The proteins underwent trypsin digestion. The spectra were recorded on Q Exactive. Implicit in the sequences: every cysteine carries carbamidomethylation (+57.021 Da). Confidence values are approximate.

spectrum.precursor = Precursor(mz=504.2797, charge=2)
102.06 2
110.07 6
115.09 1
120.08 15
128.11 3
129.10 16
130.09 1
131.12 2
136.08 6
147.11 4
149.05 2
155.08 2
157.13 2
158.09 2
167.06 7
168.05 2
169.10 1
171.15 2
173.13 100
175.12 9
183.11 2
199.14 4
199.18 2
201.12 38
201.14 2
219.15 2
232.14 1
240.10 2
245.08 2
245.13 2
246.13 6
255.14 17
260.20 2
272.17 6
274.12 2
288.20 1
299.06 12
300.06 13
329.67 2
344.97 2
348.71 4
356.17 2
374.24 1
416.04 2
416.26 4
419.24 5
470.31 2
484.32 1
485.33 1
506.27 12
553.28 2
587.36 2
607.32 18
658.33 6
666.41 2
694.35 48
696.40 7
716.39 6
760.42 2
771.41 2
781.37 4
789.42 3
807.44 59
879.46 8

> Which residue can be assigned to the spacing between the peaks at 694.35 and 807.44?
It works out to 113.09, which fits leucine or isoleucine (L/I) (residue mass 113.08).

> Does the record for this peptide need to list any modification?
The answer is no.

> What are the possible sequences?
SILSTSFPR 99%

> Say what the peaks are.
Imm-F = 120.08 | y1-NH3 = 158.09 | a2 = 173.13 | y1 = 175.12 | b2-H2O = 183.11 | b2 = 201.12 | internal FP = 245.13 | y2-NH3 = 255.14 | y2 = 272.17 | y3 = 419.24 | y4 = 506.27 | y5 = 607.32 | y6 = 694.35 | y7-H2O = 789.42 | y7 = 807.44

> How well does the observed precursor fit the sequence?
m/z calculated: 504.2796. Resulting error: +0.1 ppm.

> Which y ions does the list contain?
y1, y2, y3, y4, y5, y6 and y7.

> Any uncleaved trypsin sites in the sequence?
None.

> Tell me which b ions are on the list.
b2.